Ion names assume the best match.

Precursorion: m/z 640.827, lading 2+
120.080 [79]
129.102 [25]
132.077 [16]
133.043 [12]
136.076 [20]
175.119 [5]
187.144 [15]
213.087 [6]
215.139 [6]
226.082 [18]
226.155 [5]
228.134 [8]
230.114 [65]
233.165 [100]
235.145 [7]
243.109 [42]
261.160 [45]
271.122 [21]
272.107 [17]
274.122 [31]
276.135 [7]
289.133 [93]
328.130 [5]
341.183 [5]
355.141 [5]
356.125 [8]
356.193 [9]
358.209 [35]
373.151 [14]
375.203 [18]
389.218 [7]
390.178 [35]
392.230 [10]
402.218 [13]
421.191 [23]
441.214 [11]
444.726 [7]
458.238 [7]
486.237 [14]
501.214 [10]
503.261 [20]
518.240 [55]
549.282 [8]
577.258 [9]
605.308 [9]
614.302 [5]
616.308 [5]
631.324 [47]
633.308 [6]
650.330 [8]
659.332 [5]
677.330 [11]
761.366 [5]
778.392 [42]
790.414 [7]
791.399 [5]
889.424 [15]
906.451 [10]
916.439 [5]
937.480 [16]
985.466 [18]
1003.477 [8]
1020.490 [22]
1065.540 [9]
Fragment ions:
y2 +PN	230.11
y3 +K	358.21
y4 +C(+57.02)	518.24
y5 +I	631.32
y6 +F	778.39
y7 +Q	906.45
y8 +N	1020.49
b2 +FL	261.16
b3 +N	375.20
b4 +Q	503.26
b5 +F	650.33
y2-NH3	213.09
y3-NH3	341.18
y4-NH3	501.21
y5-NH3	614.30
y6-NH3	761.37
y7-NH3	889.42
b4-NH3	486.24
b5-NH3	633.31
a2	233.17
int(KP)	226.16
int(LN)	228.13
int(NQ)	243.11
int(IC(+57.02))	274.12
int(QF)	276.14
int(C(+57.02)K)	289.13
int(LNQ)	356.19
int(QFI)	389.22
int(NQF)	390.18
int(IC(+57.02)K)	402.22
int(FIC(+57.02))	421.19
int(FIC(+57.02)K)	549.28
immonium F	120.08
immonium C(cam)	133.04
Candidate: FLNQFIC(+57.02)KPN, 0.99
PTMs: carbamidomethylation on C7 | Calculated monoisotopic mass: 1279.6383 Da | Cleavages seen: 7 of 9 | Protein match: Cytosol aminopeptidase domain-containing protein (g.36720, A0A1B6EUW7) | Protein positions: 298-307 | Termini: one end was not made by the enzyme

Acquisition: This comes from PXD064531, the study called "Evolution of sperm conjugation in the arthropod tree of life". The study traces how sperm conjugation evolved across arthropods and uses comparative proteomics of spermatostyles (sperm conjugate structures) from true bugs to test for molecular convergence with beetles. Spermatostyles pooled from several males were prepared in two replicate samples per species, each split into four gel slices. Experimental condition: organism: Cuerna striata; material: spermatostyles (pooled from several males); extract: SDS-PAGE gel slice, in-gel tryptic digest; fraction: gel slice 4. The protease used was trypsin. Instrument used: Orbitrap Fusion Lumos.